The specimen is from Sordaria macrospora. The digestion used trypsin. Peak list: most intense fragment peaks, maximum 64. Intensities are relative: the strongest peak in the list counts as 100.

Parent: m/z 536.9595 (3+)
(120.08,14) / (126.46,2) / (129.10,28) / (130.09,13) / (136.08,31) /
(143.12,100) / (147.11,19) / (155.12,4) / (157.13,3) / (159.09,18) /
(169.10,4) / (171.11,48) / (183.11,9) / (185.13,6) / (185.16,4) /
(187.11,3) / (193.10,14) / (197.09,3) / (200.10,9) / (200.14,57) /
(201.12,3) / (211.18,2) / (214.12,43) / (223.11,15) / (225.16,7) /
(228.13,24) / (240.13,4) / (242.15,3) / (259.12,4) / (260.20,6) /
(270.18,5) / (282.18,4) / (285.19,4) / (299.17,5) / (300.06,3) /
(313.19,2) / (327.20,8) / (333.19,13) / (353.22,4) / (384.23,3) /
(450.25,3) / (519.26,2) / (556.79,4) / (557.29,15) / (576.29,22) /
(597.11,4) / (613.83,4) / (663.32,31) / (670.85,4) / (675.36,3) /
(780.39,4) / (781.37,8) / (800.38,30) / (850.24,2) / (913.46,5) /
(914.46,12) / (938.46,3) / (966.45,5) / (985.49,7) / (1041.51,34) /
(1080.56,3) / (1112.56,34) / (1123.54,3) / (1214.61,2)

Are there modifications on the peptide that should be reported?
None.

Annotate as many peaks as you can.
129.10: y1-H2O | 130.09: y1-NH3 | 143.12: a2 | 147.11: y1 | 157.13: IA-CO internal | 159.09: W immonium | 171.11: b2 | 185.13: IA internal | 200.10: AGA internal | 200.14: NI-CO internal | 214.12: VN internal | 228.13: NI internal | 242.15: IAG internal | 270.18: b3 | 299.17: NIA internal | 313.19: IAGA internal | 327.20: LVN internal | 333.19: y2 | 384.23: b4 | 519.26: y3 | 556.79: y10++ | 576.29: y4 | 663.32: y5 | 800.38: y6 | 913.46: y7 | 1041.51: y9 | 1112.56: y10

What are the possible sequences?
GLVNIAGALHSGWWK (99%)

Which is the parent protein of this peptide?
Hemerythrin-like domain-containing protein (SMACR_01557, A0A8S8ZWT3), residues 265 to 279.

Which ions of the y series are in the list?
y1, y2, y3, y4, y5, y6, y7, y9 and y10.